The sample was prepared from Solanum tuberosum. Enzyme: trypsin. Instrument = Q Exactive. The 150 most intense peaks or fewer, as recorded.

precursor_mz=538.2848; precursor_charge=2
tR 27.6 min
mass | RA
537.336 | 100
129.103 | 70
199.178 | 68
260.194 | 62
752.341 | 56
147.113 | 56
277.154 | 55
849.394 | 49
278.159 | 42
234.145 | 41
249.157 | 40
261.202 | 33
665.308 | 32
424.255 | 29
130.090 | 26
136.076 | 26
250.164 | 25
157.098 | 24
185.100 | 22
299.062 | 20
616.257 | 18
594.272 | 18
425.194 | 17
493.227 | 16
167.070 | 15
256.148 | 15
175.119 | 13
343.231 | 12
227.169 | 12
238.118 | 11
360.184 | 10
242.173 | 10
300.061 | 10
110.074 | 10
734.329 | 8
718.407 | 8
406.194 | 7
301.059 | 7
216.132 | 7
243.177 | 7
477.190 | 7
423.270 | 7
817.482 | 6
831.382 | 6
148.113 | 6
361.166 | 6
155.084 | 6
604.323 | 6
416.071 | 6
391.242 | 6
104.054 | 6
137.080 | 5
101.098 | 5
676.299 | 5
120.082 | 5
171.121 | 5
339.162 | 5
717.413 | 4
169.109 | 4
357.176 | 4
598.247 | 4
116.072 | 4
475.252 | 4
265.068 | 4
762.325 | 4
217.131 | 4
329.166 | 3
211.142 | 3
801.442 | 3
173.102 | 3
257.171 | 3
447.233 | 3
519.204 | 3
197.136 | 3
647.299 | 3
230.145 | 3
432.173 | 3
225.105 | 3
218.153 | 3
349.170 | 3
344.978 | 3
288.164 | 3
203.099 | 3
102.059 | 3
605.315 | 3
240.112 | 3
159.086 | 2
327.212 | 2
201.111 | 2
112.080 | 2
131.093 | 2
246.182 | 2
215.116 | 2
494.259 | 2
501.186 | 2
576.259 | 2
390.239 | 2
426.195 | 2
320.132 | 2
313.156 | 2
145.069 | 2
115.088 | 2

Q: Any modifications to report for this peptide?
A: No, none.

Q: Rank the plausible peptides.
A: LIPSATSGDSK
Confidence in the match: secure, 99%
Next best: none close

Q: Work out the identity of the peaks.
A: {"147.113": "y1", "234.145": "y2", "349.170": "y3", "406.194": "y4", "493.227": "y5", "594.272": "y6", "665.308": "y7", "752.341": "y8", "849.394": "y9", "425.194": "y9^2", "129.103": "y1-H2O", "216.132": "y2-H2O", "576.259": "y6-H2O", "647.299": "y7-H2O", "734.329": "y8-H2O", "831.382": "y9-H2O", "199.178": "a2", "357.176": "int(PSAT)"}

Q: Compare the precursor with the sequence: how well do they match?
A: Expected m/z 538.2851; deviation -0.6 ppm.

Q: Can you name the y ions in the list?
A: y1, y2, y3, y4, y5, y6, y7, y8 and y9.

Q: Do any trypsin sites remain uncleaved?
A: None.